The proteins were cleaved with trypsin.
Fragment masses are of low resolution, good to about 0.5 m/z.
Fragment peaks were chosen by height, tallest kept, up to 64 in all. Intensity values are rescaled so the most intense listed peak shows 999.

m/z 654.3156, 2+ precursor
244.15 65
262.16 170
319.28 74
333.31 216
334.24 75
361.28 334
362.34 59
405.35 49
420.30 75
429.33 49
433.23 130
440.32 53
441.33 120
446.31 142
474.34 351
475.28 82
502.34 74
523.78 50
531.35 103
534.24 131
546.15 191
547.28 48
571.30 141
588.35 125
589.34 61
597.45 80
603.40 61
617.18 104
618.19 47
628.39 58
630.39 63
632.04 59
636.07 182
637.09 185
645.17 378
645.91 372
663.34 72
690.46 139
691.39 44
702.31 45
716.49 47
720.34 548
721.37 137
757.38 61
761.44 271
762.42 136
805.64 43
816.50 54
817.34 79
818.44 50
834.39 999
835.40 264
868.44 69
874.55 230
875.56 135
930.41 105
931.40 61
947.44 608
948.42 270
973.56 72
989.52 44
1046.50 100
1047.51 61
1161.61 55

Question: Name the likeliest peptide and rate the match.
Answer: GGFVINGENTGDK (near certain)

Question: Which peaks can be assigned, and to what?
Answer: 262.16: b3 or y2 | 319.28: y3 | 333.31: a4 | 361.28: b4 | 362.34: b4 13C | 420.30: y4 | 446.31: a5 | 474.34: b5 | 475.28: b5 13C | 523.78: y10++ | 534.24: y5 | 571.30: b6-NH3 | 588.35: b6 | 589.34: b6 13C | 597.45: y11++ | 628.39: b7-NH3 | 645.17: p-H2O++ | 663.34: y6 | 702.31: y7-H2O | 720.34: y7 | 721.37: y7 13C | 757.38: b8-NH3 | 816.50: y8-H2O | 817.34: y8-NH3 | 818.44: y8-NH3 13C | 834.39: y8 | 835.40: y8 13C | 930.41: y9-NH3 | 931.40: y9-NH3 13C | 947.44: y9 | 948.42: y9 13C | 989.52: b10 | 1046.50: y10 or b11 | 1161.61: b12